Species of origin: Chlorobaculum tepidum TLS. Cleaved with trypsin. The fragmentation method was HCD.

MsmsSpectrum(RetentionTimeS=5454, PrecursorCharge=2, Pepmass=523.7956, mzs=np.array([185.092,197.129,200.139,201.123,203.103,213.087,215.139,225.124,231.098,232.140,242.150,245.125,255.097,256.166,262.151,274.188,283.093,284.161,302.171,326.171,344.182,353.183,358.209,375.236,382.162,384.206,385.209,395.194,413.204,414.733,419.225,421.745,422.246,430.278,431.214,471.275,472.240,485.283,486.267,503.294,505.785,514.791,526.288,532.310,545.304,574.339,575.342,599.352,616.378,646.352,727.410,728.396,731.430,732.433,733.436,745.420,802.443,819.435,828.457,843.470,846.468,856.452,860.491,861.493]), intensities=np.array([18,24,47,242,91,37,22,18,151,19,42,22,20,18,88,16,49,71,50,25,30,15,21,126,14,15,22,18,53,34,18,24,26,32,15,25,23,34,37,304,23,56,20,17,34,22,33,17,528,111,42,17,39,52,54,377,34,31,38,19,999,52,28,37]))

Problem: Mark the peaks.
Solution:
y2 +SR: 262.151
y3 +L: 375.236
y4 +Q: 503.294
y5 +L: 616.378
y6 +E: 745.420
y7 +T: 846.468
b2 +SL: 201.123
b3 +T: 302.171
b4 +E: 431.214
y2-17: 245.125
y3-17: 358.209
y4-18: 485.283
y4-17: 486.267
y5-17: 599.352
y6-18: 727.410
y6-17: 728.396
y7-18: 828.457
y7-18^2: 414.733
y8-18^2: 471.275
b3-18: 284.161
b4-18: 413.204
b5-18: 526.288
prec-18^2: 514.791
int LT-18: 197.129
int TE-28: 203.103
int TE-18: 213.087
int LT: 215.139
int TE: 231.098
int LQ: 242.150
int LTE-18: 326.171
int LTE: 344.182
int TELQ: 472.240

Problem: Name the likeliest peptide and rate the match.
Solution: SLTELQLSR (prob. 99%)